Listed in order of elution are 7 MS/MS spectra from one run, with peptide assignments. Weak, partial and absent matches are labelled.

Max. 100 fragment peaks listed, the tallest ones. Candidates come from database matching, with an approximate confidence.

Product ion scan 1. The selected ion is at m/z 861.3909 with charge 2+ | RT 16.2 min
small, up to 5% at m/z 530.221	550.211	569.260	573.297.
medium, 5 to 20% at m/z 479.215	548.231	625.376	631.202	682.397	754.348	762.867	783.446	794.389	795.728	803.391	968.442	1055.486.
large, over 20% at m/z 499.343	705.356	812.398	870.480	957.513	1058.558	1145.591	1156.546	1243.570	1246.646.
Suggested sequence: VDYTSTSSTGGS[Phospho]PVRK
Confidence: 0.95
Source protein: E3 ubiquitin-protein ligase RBBP6 (RBBP6, Q7Z6E9)
What each peak is:
479.215  b4
499.343  y4
548.231  b5-H2O
573.297  y12-H3PO4^2
625.376  y6-H3PO4
682.397  y7-H3PO4
705.356  y6-H2O
754.348  y14^2
762.867  y15-H3PO4^2
783.446  y8-H3PO4
812.398  parent-H3PO4^2
870.480  y9-H3PO4
957.513  y10-H3PO4
968.442  y9
1055.486  y10
1058.558  y11-H3PO4
1145.591  y12-H3PO4
1156.546  y11
1243.570  y12
1246.646  y13-H3PO4

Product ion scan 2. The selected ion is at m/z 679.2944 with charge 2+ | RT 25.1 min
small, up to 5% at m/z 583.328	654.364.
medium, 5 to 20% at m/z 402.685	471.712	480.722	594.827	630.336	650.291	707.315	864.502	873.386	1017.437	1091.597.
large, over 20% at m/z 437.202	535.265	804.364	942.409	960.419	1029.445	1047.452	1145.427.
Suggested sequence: VLSSS[Phospho]PGDSC[Carbamidomethyl]LR
Confidence: 0.95
Source protein: Pumilio homolog 1 (PUM1, Q14671)
What each peak is:
402.685  y7^2
437.202  y8-H3PO4^2
535.265  y4
650.291  y5
707.315  y6
804.364  y7
873.386  y8-H3PO4
960.419  y9-H3PO4
1047.452  y10-H3PO4
1145.427  y10

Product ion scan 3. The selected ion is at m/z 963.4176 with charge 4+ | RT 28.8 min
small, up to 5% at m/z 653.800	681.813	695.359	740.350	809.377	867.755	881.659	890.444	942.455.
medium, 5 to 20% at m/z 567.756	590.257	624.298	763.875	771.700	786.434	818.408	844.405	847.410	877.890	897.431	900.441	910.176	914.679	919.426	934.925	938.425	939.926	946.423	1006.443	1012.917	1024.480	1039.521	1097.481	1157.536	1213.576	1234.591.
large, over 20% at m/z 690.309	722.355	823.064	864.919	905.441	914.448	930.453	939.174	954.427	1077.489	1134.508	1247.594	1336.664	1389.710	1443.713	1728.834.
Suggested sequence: KTS[Phospho]IKSHMSGS[Phospho]PGPGGS[Phospho]NTAPSTPVIGGSDKPGMEEK
Confidence: 0.10
Alternatives: KTSIKS[Phospho]HMSGS[Phospho]PGPGGS[Phospho]NTAPSTPVIGGSDKPGMEEK, probability 0.10; KTS[Phospho]IKS[Phospho]HMSGS[Phospho]PGPGGSNTAPSTPVIGGSDKPGMEEK, probability 0.10; KTS[Phospho]IKSHMS[Phospho]GS[Phospho]PGPGGSNTAPSTPVIGGSDKPGMEEK, probability 0.05
What each peak is (best match):
567.756  y11^2
624.298  y12^2
690.309  y6
722.355  y14^2
763.875  y15-H2O^2
818.408  y7
844.405  b7-H2O
864.919  y17^2
900.441  y18^2
942.455  y19-NH3^2
1012.917  b20-H3PO4^2
1039.521  b10-H3PO4
1077.489  y10
1134.508  y11
1247.594  y12
1443.713  y14
1728.834  y17

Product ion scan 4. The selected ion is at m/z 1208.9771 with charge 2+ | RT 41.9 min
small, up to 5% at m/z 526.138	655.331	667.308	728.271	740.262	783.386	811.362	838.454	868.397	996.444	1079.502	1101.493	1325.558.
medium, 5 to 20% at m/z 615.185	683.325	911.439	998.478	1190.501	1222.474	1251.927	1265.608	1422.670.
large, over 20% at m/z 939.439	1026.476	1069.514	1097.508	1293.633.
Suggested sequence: REPGGWGAGASAPVEDDS[Phospho]DAETY
Confidence: 0.60
Alternatives: REPGGWGAGASAPVEDDSDAET[Phospho]Y, probability 0.30
Source protein: Cell death regulator Aven (AVEN, Q9NQS1)
What each peak is (best match):
655.331  a6
683.325  b6
868.397  b9
911.439  a10
939.439  b10
998.478  a11
1026.476  b11
1069.514  a12
1079.502  b12-H2O
1097.508  b12
1222.474  y11-H3PO4
1293.633  b14
1422.670  b15

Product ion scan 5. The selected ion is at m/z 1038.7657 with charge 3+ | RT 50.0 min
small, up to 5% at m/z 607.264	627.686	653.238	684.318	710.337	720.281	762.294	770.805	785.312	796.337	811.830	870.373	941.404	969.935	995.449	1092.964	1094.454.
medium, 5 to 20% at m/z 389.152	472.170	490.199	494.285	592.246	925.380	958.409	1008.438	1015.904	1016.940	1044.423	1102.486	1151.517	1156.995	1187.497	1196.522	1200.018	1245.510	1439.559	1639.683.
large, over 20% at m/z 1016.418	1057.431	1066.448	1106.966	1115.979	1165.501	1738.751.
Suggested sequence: AKS[Phospho]PQPPVEEEDEHFDDTVVC[Carbamidomethyl]LDTYN
Confidence: 0.90
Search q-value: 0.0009; Source protein: Heterogeneous nuclear ribonucleoprotein U (HNRNPU, Q00839)
What each peak is:
389.152  int. C[Carbamidomethyl]LD
490.199  int. C[Carbamidomethyl]LDT
592.246  b5
607.264  y5-H2O
785.312  y6
958.409  b16^2
1015.904  b17^2
1057.431  b18-H2O^2
1066.448  b18^2
1106.966  b19-H2O^2
1115.979  b19^2
1156.995  b20-NH3^2
1165.501  b20^2
1196.522  b21-H3PO4^2
1245.510  b21^2

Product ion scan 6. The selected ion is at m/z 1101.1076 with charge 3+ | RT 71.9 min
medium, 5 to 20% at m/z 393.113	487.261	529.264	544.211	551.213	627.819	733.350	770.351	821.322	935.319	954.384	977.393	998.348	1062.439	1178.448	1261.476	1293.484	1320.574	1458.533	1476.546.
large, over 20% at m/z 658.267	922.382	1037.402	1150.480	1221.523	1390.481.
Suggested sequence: S[Phospho]PQPPAEEDEDDFDDTLVAIDTYNC[Carbamidomethyl]DLH
Confidence: 0.90
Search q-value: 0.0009; Source protein: Heterogeneous nuclear ribonucleoprotein U-like protein 1 (HNRNPUL1, Q9BUJ2)
What each peak is:
393.113  b3
544.211  y4
658.267  b6
821.322  y6
922.382  y7
1037.402  y8
1062.439  b10-H3PO4
1150.480  y9
1221.523  y10
1320.574  y11
1390.481  b12

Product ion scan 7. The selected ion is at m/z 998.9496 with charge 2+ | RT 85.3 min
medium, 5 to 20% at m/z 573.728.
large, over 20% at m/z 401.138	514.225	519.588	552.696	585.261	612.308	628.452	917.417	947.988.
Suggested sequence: [Carbamyl]-NENLAANFLLSQNFDDE
Confidence: 0.40
What each peak is:
401.138  b3
514.225  b4
585.261  b5
917.417  b8

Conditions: The sample was sourced from Homo sapiens. Digestion was done with trypsin. These spectra were measured on Q Exactive.